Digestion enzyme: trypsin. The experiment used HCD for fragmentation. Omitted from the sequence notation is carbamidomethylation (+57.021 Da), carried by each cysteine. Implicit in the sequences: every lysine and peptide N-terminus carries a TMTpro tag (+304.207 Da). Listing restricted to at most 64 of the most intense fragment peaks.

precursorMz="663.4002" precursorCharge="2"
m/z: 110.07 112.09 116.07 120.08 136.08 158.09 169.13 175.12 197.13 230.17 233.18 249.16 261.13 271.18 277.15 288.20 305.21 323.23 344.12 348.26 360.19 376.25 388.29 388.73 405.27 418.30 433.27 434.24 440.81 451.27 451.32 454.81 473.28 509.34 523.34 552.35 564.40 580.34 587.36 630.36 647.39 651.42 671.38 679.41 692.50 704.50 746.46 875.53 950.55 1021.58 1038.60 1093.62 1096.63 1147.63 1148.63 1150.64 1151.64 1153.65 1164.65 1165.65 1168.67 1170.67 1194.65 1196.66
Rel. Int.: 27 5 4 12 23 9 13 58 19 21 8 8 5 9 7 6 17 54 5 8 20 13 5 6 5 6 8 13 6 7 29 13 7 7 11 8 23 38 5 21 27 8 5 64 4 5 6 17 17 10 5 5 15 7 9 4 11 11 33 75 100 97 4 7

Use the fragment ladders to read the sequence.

The precursor at m/z 663.4002, charge 2+, has a neutral mass of 1324.786 Da.

y series read C-terminus first; origin at water plus a proton (19.018):
y1 175.12: +156.10 = R
y2 288.20: +113.08 = L/I
y3 451.27: +163.07 = Y
y5 647.39: +196.12 = possibly P + V (order not shown)
y6 746.46: +99.07 = V
y8 950.55: +204.09 = possibly F + G (order not shown)
Step from the last y ion to MH+: 375.24 = A with the terminal +304.21

Here is the b series, read from the N-terminus and starting from a proton (1.007):
b1 376.25: +375.24 = A with the terminal +304.21
b2 433.27: +57.02 = G
b3 580.34: +147.07 = F
b4 679.41: +99.07 = V
b6 875.53: +196.12 = possibly P + V (order not shown)
b7 1038.60: +163.07 = Y
MH+ minus water minus the last b ion: 269.18 = possibly L/I + R (order not shown)

So far the sequence reads AGFV(196.12 Da)YLR, with masses in place of the unread parts. Each L may be isoleucine.

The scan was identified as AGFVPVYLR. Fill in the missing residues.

196.12: PV, 196.121 by calculation
Whole peptide: calculated 1324.783 Da, measured 1324.786.

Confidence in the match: firm
Annotation:
* 112.09 = immonium R-NH3
* 120.08 = immonium F
* 136.08 = immonium Y
* 158.09 = y1-NH3+
* 175.12 = y1+
* 271.18 = y2-NH3+
* 288.20 = y2+
* 305.21 = whole tag
* 348.26 = a1+
* 360.19 = PVY internal
* 376.25 = b1+
* 433.27 = b2+
* 434.24 = y3-NH3+
* 451.27 = y3+
* 473.28 = PVYL internal
* 552.35 = a3+
* 580.34 = b3+
* 630.36 = y5-NH3+
* 647.39 = y5+
* 651.42 = a4+
* 679.41 = b4+
* 746.46 = y6+
* 875.53 = b6+
* 950.55 = y8+
* 1038.60 = b7+